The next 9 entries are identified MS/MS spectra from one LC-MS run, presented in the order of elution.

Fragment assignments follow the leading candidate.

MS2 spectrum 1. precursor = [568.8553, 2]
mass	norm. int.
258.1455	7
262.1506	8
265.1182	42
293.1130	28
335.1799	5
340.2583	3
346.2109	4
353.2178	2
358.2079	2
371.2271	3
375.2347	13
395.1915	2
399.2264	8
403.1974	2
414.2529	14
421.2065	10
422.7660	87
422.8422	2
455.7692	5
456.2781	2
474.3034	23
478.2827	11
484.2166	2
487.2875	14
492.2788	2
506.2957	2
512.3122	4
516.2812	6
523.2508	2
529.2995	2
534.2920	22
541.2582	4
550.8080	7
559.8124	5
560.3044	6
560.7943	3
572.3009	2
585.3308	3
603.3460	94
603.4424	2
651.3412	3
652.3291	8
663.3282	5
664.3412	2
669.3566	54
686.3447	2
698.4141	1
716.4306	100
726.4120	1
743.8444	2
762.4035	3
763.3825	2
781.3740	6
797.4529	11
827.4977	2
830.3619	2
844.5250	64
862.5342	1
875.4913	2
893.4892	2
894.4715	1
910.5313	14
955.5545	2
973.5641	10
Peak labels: 346.2109 is y3; 572.3009 is y5; 669.3566 is y6; 335.1799 is y6++; 797.4529 is y7; 399.2264 is y7++; 910.5313 is y8; 455.7692 is y8++; 512.3122 is y9++; 340.2583 is b3; 862.5342 is b8; 258.1455 is y2-NH3; 651.3412 is y6-H2O; 652.3291 is y6-NH3; 844.5250 is b8-H2O; 422.7660 is b8-H2O++; 973.5641 is b9-NH3; 487.2875 is b9-NH3++; 395.1915 is internal PPEA; 523.2508 is internal PPEAQ
Peptide matches:
* LIIKPPEAQK, probability 99%
Bonds covered: 7 of 9 | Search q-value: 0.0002 | Protein: FHA domain/TonB domain protein (MXAN_4867, Q1D2U8) | Residues: 371-380
Probable second peptide in the scan: YEKIEVLSR [z=2] - 262.1506 is y2; 293.1130 is b2; 375.2347 is y3; 421.2065 is b3; 474.3034 is y4; 534.2920 is b4; 603.3460 is y5; 663.3282 is b5; 716.4306 is y6; 762.4035 is b6

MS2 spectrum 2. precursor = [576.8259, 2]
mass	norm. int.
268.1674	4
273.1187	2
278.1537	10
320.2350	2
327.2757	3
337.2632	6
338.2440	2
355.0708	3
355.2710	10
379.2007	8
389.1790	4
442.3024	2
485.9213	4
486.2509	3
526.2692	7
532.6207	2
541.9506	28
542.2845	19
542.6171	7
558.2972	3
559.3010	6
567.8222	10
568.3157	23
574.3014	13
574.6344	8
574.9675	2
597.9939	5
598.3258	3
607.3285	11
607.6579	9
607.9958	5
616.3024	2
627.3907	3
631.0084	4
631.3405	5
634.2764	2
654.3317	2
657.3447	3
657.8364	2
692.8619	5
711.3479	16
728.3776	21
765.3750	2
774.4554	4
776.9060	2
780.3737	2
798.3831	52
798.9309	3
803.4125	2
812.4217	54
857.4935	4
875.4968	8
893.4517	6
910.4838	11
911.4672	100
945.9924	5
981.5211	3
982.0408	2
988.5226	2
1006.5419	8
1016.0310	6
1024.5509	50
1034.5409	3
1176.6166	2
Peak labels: 278.1537 is y2; 379.2007 is y3; 526.2692 is y4; 654.3317 is y5; 711.3479 is y6; 798.3831 is y7; 911.4672 is y8; 1024.5509 is y9; 355.2710 is b3; 442.3024 is b4; 627.3907 is b6; 774.4554 is b7; 875.4968 is b8; 1006.5419 is b9; 780.3737 is y7-H2O; 893.4517 is y8-H2O; 337.2632 is b3-H2O; 338.2440 is b3-NH3; 857.4935 is b8-H2O; 988.5226 is b9-H2O; 327.2757 is a3; 567.8222 is p-H2O++; 568.3157 is p-NH3++; 273.1187 is internal SGQ
Peptide matches:
* KLLSGQFTMK, probability 99%
Bonds covered: 9 of 9 | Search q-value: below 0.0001 | Protein: Signal recognition particle protein (ffh, Q1D2W0) | Residues: 331-340

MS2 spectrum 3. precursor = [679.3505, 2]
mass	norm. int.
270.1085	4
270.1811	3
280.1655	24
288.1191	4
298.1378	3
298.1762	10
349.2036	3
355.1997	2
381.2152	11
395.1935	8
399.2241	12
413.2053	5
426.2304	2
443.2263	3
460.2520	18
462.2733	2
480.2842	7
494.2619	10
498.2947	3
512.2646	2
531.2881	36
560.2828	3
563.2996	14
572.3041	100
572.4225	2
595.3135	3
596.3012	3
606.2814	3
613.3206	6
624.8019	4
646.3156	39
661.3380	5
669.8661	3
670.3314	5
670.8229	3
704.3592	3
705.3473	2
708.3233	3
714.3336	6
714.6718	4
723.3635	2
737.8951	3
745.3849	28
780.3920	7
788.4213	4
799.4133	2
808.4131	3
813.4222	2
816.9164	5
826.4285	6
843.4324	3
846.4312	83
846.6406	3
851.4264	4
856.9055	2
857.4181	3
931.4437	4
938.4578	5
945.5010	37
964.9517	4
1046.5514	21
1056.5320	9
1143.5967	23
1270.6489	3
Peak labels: 460.2520 is y4; 531.2881 is y5; 646.3156 is y6; 745.3849 is y7; 846.4312 is y8; 945.5010 is y9; 1046.5514 is y10; 1143.5967 is y11; 572.3041 is y11++; 413.2053 is b4; 613.3206 is b6; 443.2263 is y4-NH3; 563.2996 is y11-H2O++; 395.1935 is b4-H2O; 494.2619 is b5-H2O; 595.3135 is b6-H2O; 280.1655 is internal VPT-H2O; 298.1762 is internal VPT; 399.2241 is internal PTVT; 498.2947 is internal PTVTV
Peptide matches:
* DVPTVTVDAPSTR, probability 99%
Bonds covered: 8 of 12 | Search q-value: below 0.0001 | Protein: exoribonuclease II (MXAN_0024, Q1DGB6) | Residues: 181-193

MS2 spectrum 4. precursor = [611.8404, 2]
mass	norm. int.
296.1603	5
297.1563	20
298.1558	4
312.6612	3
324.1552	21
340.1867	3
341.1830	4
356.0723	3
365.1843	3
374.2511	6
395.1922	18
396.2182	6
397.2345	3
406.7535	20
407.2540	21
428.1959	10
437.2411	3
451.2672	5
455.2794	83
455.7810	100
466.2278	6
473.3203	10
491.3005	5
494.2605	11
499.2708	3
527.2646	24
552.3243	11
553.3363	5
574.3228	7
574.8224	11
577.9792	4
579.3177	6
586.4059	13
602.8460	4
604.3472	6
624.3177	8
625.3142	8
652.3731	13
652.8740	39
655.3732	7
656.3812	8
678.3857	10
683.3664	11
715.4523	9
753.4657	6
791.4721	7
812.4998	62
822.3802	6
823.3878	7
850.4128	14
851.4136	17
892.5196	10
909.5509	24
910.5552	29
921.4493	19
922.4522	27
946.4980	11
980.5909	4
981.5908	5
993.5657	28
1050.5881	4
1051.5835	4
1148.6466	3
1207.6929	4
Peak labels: 365.1843 is y3; 466.2278 is y4; 579.3177 is y5; 678.3857 is y6; 791.4721 is y7; 892.5196 is y8; 993.5657 is y9
Peptide matches:
* TQTTIVLTSMK, probability 90%
Bonds covered: 7 of 10 | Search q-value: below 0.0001 | Protein: Transcriptional regulator, AsnC family (MXAN_0213, Q1DFS8) | Residues: 133-143
Probable second peptide in the scan: VPAQMPPEAPPELVAKR [z=3] - 374.2511 is y3; 473.3203 is y4; 527.2646 is b5; 586.4059 is y5; 624.3177 is b6; 812.4998 is y7; 850.4128 is b8; 909.5509 is y8; 921.4493 is b9; 980.5909 is y9

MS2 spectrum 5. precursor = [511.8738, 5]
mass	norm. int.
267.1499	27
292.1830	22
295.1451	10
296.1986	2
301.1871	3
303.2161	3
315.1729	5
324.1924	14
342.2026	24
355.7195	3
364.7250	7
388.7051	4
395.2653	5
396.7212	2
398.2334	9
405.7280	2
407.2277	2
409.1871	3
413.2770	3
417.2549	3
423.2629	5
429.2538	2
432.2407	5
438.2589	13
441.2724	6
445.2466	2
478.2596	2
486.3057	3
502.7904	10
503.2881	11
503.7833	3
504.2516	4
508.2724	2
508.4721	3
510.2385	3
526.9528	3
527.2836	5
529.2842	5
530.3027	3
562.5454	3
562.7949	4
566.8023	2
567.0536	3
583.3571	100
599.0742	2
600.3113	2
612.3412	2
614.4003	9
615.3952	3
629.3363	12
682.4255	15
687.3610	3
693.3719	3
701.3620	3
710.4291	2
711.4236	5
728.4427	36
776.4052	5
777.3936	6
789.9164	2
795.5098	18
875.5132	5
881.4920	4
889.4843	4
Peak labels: 303.2161 is y2; 417.2549 is y3; 629.3363 is y5; 315.1729 is y5++; 776.4052 is y6; 388.7051 is y6++; 889.4843 is y7; 445.2466 is y7++; 789.9164 is y13++; 526.9528 is y13+++; 693.3719 is y17+++; 777.3936 is b12++; 295.1451 is b4-H2O++; 508.2724 is p-H2O^5; 508.4721 is p-NH3^5; 527.2836 is y13+++ isotope
Peptide matches:
* YKWEEIKPQVDHIIFPDNKR, probability 90%
Bonds covered: 8 of 19 | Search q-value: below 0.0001 | Protein: Adenosylhomocysteinase (ahcY, Q1CY84) | Residues: 359-378
Probable second peptide in the scan: EVLVPPTLR [z=2] - 342.2026 is b3; 441.2724 is b4; 486.3057 is y4; 583.3571 is y5; 682.4255 is y6; 795.5098 is y7

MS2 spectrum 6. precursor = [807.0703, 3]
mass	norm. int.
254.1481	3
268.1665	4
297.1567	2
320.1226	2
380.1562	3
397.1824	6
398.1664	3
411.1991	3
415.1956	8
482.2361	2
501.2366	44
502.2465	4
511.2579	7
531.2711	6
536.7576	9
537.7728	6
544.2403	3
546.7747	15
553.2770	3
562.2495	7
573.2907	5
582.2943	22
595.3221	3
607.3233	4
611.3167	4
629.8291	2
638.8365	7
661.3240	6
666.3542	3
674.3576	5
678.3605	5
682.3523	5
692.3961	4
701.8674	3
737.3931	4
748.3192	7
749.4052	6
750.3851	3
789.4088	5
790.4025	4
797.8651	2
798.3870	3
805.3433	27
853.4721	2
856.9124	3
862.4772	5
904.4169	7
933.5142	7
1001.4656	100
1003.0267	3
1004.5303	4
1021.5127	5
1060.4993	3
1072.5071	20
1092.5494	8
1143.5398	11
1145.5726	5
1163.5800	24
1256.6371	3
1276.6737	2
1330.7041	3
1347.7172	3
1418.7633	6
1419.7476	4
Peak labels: 531.2711 is y5; 748.3192 is y7; 805.3433 is y8; 904.4169 is y9; 1001.4656 is y10; 501.2366 is y10++; 1072.5071 is y11; 536.7576 is y11++; 1143.5398 is y12; 1256.6371 is y13; 1003.0267 is y23++; 415.1956 is b5; 611.3167 is b7; 682.3523 is b8; 1021.5127 is b13; 1092.5494 is b14; 1163.5800 is b15; 1276.6737 is b16; 1347.7172 is b17; 1418.7633 is b18; 397.1824 is b5-H2O; 398.1664 is b5-NH3; 1145.5726 is b15-H2O; 268.1665 is internal APV
Peptide matches:
* GQGTAPVAGPGGAAALAAPVGGC[Carbamidomethyl]PAGMR, probability 90%
Bonds covered: 13 of 27 | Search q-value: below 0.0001 | Protein: Protein kinase domain protein (MXAN_2077, Q1DAL7) | Residues: 633-660

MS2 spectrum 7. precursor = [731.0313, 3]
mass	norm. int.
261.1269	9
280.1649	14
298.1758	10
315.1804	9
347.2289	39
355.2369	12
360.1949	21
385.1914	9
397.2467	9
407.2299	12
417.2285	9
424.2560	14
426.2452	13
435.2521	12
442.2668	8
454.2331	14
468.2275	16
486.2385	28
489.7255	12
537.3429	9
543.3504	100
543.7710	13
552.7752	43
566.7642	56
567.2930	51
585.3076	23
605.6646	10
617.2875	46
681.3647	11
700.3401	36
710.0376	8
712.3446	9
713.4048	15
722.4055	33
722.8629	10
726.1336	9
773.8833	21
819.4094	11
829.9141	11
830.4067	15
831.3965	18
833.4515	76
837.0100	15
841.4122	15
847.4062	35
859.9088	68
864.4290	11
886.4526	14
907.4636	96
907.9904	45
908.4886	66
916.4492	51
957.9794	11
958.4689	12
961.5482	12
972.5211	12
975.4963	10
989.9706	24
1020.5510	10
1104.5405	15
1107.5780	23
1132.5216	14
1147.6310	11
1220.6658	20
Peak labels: 435.2521 is y7++; 773.8833 is y13++; 831.3965 is y14++; 859.9088 is y15++; 916.4492 is y16++; 989.9706 is y17++; 360.1949 is b3; 426.2452 is y7-H2O++
Peptide matches:
* VLM[Oxidation]LGDFTGQEDARPLEQR, probability 90%
Bonds covered: 6 of 18 | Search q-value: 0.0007 | Protein: Type VI secretion system-associated protein (MXAN_4807, Q1D305) | Residues: 34-52
Probable second peptide in the scan: ARQESQFKEPSALEGLWKPYQGGALK [z=4] - 700.3401 is b6; 833.4515 is y8; 847.4062 is b7; 961.5482 is y9; 975.4963 is b8; 1104.5405 is b9; 1147.6310 is y10

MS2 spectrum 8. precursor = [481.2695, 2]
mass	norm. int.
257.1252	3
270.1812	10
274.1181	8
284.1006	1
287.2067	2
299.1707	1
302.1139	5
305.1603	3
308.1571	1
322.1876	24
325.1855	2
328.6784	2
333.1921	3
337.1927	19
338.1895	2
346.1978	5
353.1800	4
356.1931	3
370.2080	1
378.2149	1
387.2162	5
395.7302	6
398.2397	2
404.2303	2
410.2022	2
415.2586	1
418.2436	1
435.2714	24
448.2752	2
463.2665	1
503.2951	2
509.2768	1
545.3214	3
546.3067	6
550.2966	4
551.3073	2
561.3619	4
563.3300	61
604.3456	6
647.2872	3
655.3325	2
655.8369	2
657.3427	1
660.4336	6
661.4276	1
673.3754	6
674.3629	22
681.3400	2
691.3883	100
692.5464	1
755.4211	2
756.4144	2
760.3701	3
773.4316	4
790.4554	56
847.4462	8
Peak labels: 448.2752 is y4; 561.3619 is y5; 660.4336 is y6; 302.1139 is b2; 284.1006 is b2-H2O; 274.1181 is a2
Peptide matches:
* DWVLTLSK, probability 90%
Bonds covered: 3 of 7 | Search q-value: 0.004 | Protein: Universal stress family protein (MXAN_7164, Q1CWE6) | Residues: 174-181
Probable second peptide in the scan: GLVQQLFR [z=2] - 270.1812 is b3; 322.1876 is y2; 398.2397 is b4; 435.2714 is y3; 563.3300 is y4; 691.3883 is y5; 790.4554 is y6

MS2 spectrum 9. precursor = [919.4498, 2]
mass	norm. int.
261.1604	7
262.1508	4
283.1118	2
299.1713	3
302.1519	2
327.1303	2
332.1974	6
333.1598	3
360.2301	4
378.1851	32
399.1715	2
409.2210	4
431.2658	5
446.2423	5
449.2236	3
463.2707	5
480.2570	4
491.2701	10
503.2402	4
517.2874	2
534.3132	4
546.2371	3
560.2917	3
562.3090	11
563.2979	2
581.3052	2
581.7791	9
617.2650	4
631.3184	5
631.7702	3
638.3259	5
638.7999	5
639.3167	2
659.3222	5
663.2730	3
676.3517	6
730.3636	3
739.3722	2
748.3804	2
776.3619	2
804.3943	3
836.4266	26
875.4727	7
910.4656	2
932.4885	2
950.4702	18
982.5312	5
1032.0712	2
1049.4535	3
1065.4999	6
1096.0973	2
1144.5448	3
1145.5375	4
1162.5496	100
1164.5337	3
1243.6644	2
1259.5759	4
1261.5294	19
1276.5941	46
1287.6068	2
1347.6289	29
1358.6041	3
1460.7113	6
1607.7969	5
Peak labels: 262.1508 is y2; 409.2210 is y3; 480.2570 is y4; 581.3052 is y5; 638.3259 is y6; 739.3722 is y7; 836.4266 is y8; 950.4702 is y9; 1065.4999 is y10; 1162.5496 is y11; 581.7791 is y11++; 1276.5941 is y12; 638.7999 is y12++; 1347.6289 is y13; 1460.7113 is y14; 1607.7969 is y15; 804.3943 is y15++; 378.1851 is b3; 491.2701 is b4; 562.3090 is b5; 676.3517 is b6; 563.2979 is y5-H2O; 1144.5448 is y11-H2O; 1259.5759 is y12-NH3; 659.3222 is b6-NH3; 463.2707 is a4; 534.3132 is a5; 261.1604 is internal FL; 299.1713 is internal LAN; 327.1303 is internal NPD; 332.1974 is internal FLA; 360.2301 is internal VFL; 431.2658 is internal VFLA; 446.2423 is internal FLAN
Peptide matches:
* MVFLANPDNPTGTAFSR, probability 99%
Bonds covered: 14 of 16 | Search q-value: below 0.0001 | Protein: Histidinol-phosphate aminotransferase (hisC, Q1D556) | Residues: 157-173

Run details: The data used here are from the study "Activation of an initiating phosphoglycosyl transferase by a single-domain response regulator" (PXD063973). Sampled organism(s): Myxococcus xanthus DK 1622. Conditions of this sample: strain: DK1622 background; material: cells. The protease here was trypsin. Run on Orbitrap Exploris 480, fragmented with HCD.